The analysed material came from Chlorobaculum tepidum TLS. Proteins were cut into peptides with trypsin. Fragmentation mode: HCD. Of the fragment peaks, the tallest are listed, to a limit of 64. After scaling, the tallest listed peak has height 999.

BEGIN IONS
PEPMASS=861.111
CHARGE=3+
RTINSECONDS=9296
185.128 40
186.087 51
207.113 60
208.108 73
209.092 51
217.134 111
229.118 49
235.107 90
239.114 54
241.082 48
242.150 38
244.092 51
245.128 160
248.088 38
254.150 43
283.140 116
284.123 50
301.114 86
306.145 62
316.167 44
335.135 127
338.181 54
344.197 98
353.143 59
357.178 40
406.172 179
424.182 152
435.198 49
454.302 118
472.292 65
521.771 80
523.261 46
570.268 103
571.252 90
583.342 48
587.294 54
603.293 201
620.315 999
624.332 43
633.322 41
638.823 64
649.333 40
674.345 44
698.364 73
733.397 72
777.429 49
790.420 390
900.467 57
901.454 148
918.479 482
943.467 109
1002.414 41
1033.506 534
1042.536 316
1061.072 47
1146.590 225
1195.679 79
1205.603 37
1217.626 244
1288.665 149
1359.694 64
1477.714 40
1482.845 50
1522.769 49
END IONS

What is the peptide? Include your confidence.
1. QPGSAFKPFVYAAAIDQGIPANYR [0.99]

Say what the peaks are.
185.13 [AI internal], 186.09 [QG internal], 207.11 [YA-CO internal], 208.11 [b2-H2O], 209.09 [b2-NH3], 217.13 [PF-CO internal], 229.12 [ID internal], 235.11 [YA internal], 244.09 [DQ internal], 245.13 [PF internal], 283.14 [b3], 301.11 [DQG internal], 306.15 [SAF internal], 338.18 [y2], 344.20 [PFV internal], 353.14 [b4-NH3], 357.18 [IDQ internal], 424.18 [b5-NH3], 435.20 [y3-NH3], 472.29 [KPFV internal], 521.77 [b10-NH3^2], 523.26 [y4], 570.27 [b6-H2O], 571.25 [b6-NH3], 603.29 [y5-NH3], 620.32 [y5], 638.82 [b12-NH3^2], 649.33 [PFVYAA internal], 674.35 [b13-NH3^2], 698.36 [b7-H2O], 733.40 [y6], 790.42 [y7], 901.45 [y8-NH3], 918.48 [y8], 943.47 [b9-NH3], 1033.51 [y9], 1042.54 [b10-NH3], 1146.59 [y10], 1205.60 [b11-NH3], 1217.63 [y11], 1288.67 [y12], 1359.69 [y13], 1522.77 [y14]

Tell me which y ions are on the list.
y2, y4, y5, y6, y7, y8, y9, y10, y11, y12, y13 and y14.

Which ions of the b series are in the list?
b3.

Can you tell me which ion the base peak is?
m/z 620.315 represents y5, namely the last 5 residues (PANYR), charge 1+.

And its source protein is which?
Penicillin-binding protein 1 (ponA, Q8KFZ4), residues 414 to 437.